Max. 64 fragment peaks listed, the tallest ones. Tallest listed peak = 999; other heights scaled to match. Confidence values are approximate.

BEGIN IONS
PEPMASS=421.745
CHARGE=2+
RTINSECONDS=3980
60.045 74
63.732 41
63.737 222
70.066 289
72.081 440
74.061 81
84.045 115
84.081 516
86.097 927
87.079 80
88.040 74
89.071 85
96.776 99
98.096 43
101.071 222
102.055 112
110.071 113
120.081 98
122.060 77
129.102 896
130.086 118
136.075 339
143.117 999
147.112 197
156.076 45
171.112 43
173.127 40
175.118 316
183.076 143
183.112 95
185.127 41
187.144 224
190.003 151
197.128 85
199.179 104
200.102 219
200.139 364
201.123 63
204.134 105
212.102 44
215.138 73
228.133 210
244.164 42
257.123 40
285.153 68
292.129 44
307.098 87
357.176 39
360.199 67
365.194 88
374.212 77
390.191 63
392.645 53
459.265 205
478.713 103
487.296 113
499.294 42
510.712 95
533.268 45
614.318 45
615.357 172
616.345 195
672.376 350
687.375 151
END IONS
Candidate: (+57.02)-LGGVVANR (80%)
Assignments: 72.081 immonium V | 86.097 immonium L/I | 143.117 a1 | 171.112 b1 | 175.118 y1 | 200.139 a2 | 228.133 b2 | 285.153 b3 | 360.199 y3 | 459.265 y4 | 615.357 y6 | 672.376 y7

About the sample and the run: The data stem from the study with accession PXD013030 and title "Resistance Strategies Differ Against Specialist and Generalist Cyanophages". The sample: organism: Synechococcus; treatment: cyanophage infection. Digestion enzyme: trypsin. Recorded with HCD fragmentation (instrument: Q Exactive).